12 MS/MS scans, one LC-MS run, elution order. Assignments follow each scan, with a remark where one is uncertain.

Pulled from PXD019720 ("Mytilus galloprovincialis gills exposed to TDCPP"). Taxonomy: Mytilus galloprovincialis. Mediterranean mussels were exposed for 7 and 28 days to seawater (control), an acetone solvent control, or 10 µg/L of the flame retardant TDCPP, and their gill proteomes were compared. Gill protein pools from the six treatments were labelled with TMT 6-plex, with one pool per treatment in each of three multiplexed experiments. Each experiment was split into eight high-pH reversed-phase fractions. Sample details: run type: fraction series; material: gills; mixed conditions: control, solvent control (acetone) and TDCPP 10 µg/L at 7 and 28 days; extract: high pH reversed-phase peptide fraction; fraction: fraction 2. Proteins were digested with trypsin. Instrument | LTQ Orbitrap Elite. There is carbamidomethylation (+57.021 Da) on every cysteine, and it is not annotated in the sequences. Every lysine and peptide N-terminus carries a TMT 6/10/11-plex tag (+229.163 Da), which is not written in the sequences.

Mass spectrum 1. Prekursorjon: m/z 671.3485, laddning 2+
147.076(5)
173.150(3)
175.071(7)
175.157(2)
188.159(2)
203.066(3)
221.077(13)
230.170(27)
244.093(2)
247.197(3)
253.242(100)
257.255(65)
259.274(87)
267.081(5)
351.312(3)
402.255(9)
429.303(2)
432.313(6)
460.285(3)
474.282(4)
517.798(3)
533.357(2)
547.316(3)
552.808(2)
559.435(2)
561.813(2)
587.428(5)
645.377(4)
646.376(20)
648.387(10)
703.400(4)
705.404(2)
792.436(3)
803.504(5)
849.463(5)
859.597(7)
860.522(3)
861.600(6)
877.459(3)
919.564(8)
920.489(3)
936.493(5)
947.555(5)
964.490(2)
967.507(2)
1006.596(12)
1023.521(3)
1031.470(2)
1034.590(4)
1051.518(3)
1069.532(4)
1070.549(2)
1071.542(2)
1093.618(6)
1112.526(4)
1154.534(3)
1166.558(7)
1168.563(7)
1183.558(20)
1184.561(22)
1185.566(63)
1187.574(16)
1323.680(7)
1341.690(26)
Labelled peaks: 203.07 is y2-H2O | 221.08 is y2 | 230.17 is cleaved tag | 474.28 is b5^2 | 517.80 is b6^2 | 559.44 is a1 | 587.43 is b1 | 803.50 is b3 | 860.52 is b4 | 919.56 is a5 | 947.56 is b5 | 1006.60 is a6 | 1034.59 is b6 | 1341.69 is p
Call: KTDGSSSSD 90%
PTMs: only the fixed ones
Molecular formula: C48[13C]8H94N12[15N]2O23
Precursor neutral mass: 1340.682 Da

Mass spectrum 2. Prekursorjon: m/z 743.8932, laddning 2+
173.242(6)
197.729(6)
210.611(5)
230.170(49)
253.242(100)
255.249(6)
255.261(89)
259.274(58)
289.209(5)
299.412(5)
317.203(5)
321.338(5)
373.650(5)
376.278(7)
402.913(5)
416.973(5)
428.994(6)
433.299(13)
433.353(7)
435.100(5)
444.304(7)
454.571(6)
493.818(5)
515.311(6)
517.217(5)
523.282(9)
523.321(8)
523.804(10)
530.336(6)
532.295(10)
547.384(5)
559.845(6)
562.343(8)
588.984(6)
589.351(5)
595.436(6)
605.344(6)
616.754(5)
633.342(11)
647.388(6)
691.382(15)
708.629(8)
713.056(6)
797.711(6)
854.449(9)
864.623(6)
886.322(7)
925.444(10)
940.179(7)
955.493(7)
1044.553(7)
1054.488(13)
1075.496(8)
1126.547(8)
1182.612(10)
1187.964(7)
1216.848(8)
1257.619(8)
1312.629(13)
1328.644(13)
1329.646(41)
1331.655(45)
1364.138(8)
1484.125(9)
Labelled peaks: 230.17 is cleaved tag | 289.21 is a1 | 317.20 is b1 | 376.28 is y1 | 433.30 is y2 | 532.30 is b3 | 562.34 is y3 | 605.34 is a4 | 633.34 is b4 | 691.38 is y4 | 854.45 is y5 | 925.44 is b6 | 955.49 is y6 | 1054.49 is b7
Call: STNTYEEGK 90%
PTMs: only the fixed ones
Molecular formula: C58[13C]8H105N13[15N]2O23
Taxon: Mytilus galloprovincialis
Precursor neutral mass: 1485.772 Da

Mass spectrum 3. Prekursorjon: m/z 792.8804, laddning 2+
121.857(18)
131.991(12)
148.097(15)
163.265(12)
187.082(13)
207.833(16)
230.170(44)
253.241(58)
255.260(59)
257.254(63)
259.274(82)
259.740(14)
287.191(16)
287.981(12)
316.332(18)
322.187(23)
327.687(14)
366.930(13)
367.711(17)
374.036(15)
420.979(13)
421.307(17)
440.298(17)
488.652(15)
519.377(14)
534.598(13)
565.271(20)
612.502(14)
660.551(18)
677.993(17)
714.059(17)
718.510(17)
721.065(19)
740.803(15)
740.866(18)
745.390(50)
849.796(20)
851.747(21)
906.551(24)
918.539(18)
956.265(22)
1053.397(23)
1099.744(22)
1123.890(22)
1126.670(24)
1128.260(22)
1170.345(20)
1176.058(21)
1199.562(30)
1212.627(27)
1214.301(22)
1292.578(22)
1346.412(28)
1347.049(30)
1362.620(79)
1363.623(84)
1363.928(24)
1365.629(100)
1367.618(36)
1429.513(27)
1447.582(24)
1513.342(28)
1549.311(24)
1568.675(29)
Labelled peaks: 230.17 is cleaved tag | 287.19 is b1 | 322.19 is y2 | 565.27 is y4 | 745.39 is b5
Call: GISEEQM[Oxidation]NEFR 90%
PTMs: oxidation on M7
Molecular formula: C63[13C]4H106N17[15N]O24S
Taxon: Mytilus galloprovincialis
Precursor neutral mass: 1583.746 Da

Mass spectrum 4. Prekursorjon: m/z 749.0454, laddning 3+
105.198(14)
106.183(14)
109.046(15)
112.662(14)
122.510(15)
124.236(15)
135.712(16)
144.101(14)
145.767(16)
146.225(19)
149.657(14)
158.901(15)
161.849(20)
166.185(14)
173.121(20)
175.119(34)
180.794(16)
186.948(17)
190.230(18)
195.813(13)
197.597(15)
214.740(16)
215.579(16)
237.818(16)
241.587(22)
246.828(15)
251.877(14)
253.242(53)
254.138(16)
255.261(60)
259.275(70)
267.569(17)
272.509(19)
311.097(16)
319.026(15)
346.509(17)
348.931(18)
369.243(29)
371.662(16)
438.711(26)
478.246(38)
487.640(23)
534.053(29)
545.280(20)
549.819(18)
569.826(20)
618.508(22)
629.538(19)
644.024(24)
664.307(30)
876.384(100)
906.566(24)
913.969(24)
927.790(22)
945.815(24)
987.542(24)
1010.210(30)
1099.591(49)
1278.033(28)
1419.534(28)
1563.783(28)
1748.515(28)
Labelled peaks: 175.12 is y1 | 478.25 is y4 | 545.28 is b3 | 664.31 is y6 | 876.38 is y8 | 1099.59 is b8 | 1563.78 is b12-H2O
Call: EADRLLGDNRPDADAMTR 90%
PTMs: only the fixed ones
Molecular formula: C88[13C]4H154N29[15N]O33S
Precursor neutral mass: 2244.114 Da

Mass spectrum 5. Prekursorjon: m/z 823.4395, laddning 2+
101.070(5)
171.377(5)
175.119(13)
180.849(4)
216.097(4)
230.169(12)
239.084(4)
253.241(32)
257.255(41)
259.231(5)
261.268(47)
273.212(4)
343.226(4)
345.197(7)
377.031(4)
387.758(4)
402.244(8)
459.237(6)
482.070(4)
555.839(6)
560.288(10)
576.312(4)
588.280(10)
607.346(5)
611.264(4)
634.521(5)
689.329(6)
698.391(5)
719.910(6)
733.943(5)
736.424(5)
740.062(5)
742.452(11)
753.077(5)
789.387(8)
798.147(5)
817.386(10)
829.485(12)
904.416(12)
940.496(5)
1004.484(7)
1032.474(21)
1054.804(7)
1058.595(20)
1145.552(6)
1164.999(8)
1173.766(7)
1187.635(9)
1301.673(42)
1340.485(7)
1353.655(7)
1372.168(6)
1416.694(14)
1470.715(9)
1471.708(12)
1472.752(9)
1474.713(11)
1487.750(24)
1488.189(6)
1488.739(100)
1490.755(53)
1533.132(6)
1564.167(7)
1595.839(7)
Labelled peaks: 101.07 is immonium Q | 175.12 is y1 | 230.17 is cleaved tag | 345.20 is b1 | 402.24 is y4 | 459.24 is b2 | 560.29 is a3 | 588.28 is b3 | 689.33 is b4 | 742.45 is y7 | 789.39 is a5 | 817.39 is b5 | 829.49 is y8 | 904.42 is b6 | 1004.48 is a7 | 1032.47 is b7 | 1058.60 is y10 | 1145.55 is b8 | 1187.64 is y11
Call: DNETQSQIVGGLR 99%
PTMs: only the fixed ones
Molecular formula: C65[13C]4H117N20[15N]O25
Taxon: Mytilus galloprovincialis
Precursor neutral mass: 1644.864 Da

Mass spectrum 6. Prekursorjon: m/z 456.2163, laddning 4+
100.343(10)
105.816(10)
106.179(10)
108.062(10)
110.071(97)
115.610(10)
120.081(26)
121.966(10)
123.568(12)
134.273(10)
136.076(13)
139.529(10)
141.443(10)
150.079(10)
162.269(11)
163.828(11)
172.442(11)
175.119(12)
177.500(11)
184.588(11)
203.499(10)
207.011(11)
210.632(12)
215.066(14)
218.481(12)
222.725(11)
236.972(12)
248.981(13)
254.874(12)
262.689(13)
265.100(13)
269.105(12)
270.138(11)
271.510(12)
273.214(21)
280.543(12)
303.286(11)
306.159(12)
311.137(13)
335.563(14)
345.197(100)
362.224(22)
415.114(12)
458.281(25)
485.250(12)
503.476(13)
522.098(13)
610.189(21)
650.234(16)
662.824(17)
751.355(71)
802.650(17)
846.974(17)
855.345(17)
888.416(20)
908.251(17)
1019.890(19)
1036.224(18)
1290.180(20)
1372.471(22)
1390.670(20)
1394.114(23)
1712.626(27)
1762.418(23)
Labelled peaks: 110.07 is immonium H | 120.08 is immonium F | 136.08 is immonium Y | 175.12 is y1 | 345.20 is b1 | 458.28 is b2 | 485.25 is y3 | 751.36 is y5 | 888.42 is y6
Call: DITEDMHHEFYR 99%
PTMs: only the fixed ones
Molecular formula: C77[13C]4H117N20[15N]O25S
Taxon: Mytilus galloprovincialis
Precursor neutral mass: 1820.836 Da

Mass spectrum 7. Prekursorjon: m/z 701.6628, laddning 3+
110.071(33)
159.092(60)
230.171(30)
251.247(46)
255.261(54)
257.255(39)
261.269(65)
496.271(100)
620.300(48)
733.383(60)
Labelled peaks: 110.07 is immonium H | 159.09 is immonium W | 230.17 is cleaved tag | 496.27 is b2 | 620.30 is y5 | 733.38 is y6
Call: EHWEQGCDVLSETQR 60%
Precursor neutral mass: 2101.967 Da

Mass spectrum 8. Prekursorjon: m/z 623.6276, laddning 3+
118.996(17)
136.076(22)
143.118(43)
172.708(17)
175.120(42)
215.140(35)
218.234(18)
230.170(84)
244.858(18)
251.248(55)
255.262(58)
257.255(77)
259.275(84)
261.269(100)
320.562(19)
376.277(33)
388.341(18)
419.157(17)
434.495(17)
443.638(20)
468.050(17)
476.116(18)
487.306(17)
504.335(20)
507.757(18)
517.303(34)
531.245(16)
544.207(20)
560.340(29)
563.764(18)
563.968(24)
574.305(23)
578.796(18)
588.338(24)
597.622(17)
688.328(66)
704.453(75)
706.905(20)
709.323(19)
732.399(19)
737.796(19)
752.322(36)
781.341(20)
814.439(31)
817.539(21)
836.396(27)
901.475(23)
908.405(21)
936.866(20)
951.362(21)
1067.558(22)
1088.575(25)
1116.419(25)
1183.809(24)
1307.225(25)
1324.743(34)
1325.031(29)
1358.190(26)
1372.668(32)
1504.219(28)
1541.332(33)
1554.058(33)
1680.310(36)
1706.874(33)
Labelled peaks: 175.12 is y1 | 230.17 is cleaved tag | 517.30 is b3 | 560.34 is a4 | 588.34 is b4 | 688.33 is y6-CH4SO | 732.40 is b6 | 752.32 is y6 | 908.41 is y8
Call: MVGAGSGGDGVSDDIM[Oxidation]R 90%
PTMs: oxidation on M16
Molecular formula: C71[13C]4H126N21[15N]O29S2
Taxon: Mytilus galloprovincialis
Precursor neutral mass: 1867.861 Da

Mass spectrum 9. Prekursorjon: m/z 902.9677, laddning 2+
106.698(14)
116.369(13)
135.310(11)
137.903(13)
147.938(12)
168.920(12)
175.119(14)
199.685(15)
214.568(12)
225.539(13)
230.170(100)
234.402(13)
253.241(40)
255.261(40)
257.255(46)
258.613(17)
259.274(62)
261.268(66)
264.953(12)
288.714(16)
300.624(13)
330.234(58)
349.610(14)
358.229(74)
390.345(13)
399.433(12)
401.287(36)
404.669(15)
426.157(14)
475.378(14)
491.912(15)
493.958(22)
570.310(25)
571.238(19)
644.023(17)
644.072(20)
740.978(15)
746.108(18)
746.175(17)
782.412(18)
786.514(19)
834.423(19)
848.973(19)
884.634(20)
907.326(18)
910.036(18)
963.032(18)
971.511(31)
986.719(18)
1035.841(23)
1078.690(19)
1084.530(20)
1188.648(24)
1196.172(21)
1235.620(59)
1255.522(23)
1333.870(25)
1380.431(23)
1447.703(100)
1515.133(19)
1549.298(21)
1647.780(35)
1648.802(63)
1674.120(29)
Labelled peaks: 175.12 is y1 | 230.17 is cleaved tag | 330.23 is a1 | 358.23 is b1 | 401.29 is y3 | 570.31 is b3 | 571.24 is internal PTEQD | 834.42 is b5 | 971.51 is y8 | 1235.62 is y10 | 1447.70 is y12
Call: QPDYTPTEQDILR 90%
PTMs: only the fixed ones
Molecular formula: C76[13C]4H126N19[15N]O27
Taxon: Mytilus galloprovincialis
Precursor neutral mass: 1803.921 Da

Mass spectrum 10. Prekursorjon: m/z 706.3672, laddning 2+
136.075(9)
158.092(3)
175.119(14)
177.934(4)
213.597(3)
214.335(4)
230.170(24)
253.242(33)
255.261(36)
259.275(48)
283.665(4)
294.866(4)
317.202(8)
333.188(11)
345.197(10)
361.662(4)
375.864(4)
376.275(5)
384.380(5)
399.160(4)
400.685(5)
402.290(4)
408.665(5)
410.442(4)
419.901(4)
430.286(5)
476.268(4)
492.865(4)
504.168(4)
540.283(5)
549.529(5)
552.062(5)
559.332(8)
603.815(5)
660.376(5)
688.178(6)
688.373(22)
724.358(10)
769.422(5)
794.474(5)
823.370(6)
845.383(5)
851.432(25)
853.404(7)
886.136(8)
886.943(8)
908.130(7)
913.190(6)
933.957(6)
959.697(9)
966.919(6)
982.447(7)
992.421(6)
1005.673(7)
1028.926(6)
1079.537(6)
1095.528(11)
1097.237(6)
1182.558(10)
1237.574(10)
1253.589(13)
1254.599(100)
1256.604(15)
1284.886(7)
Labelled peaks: 136.08 is immonium Y | 158.09 is y1-NH3 | 175.12 is y1 | 230.17 is cleaved tag | 317.20 is b1 | 333.19 is y3 | 402.29 is a2 | 430.29 is b2 | 559.33 is b3 | 660.38 is a4 | 688.37 is b4 | 724.36 is y6 | 851.43 is b5 | 853.40 is y7 | 982.45 is y8 | 1079.54 is b7 | 1095.53 is y9
Call: SIEEYVESAR 99%
PTMs: only the fixed ones
Molecular formula: C58[13C]4H99N14[15N]O22
Taxon: Mytilus galloprovincialis
Precursor neutral mass: 1410.720 Da

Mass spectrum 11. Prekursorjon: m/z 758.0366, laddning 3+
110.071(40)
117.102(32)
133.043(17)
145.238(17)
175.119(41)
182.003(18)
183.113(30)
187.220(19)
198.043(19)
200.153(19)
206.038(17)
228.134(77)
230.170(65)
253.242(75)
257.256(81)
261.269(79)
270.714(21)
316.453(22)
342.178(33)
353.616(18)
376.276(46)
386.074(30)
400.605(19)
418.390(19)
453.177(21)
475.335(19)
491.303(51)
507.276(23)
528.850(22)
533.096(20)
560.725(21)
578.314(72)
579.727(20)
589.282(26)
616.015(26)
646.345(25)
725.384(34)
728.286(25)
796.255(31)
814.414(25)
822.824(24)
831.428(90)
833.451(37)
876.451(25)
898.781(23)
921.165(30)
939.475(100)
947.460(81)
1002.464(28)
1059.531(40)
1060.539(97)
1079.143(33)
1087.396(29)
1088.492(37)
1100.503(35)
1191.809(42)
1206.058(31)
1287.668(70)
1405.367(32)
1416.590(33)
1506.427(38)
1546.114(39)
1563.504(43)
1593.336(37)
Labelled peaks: 133.04 is immonium C(cam) | 230.17 is cleaved tag | 376.28 is y1 | 491.30 is y2 | 507.28 is b2 | 578.31 is b3 | 589.28 is y13^3 | 725.38 is b4 | 833.45 is y5 | 939.48 is b6
Call: NYAFVDCPDQENVDK 99%
PTMs: only the fixed ones
Molecular formula: C93[13C]8H152N22[15N]2O33S
Taxon: Mytilus galloprovincialis
Precursor neutral mass: 2271.088 Da

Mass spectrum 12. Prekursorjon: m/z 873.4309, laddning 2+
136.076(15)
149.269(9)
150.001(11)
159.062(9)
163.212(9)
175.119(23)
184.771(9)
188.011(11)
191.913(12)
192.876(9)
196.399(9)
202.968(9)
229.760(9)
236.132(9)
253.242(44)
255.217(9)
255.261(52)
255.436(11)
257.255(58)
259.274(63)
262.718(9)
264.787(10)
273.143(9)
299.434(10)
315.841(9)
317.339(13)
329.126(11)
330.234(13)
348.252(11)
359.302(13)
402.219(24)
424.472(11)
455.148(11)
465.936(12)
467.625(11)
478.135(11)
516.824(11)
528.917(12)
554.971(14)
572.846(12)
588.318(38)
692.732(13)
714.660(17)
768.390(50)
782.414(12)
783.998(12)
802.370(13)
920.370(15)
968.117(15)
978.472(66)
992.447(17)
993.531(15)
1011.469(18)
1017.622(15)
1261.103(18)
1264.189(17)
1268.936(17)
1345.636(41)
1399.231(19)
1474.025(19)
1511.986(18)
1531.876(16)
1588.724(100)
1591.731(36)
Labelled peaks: 136.08 is immonium Y | 175.12 is y1 | 402.22 is b2 | 588.32 is b4 | 768.39 is y6 | 978.47 is b8 | 1011.47 is y9
Call: GDSVFGADYSTLER 90%
PTMs: only the fixed ones
Molecular formula: C73[13C]4H117N18[15N]O27
Taxon: Mytilus galloprovincialis
Precursor neutral mass: 1744.847 Da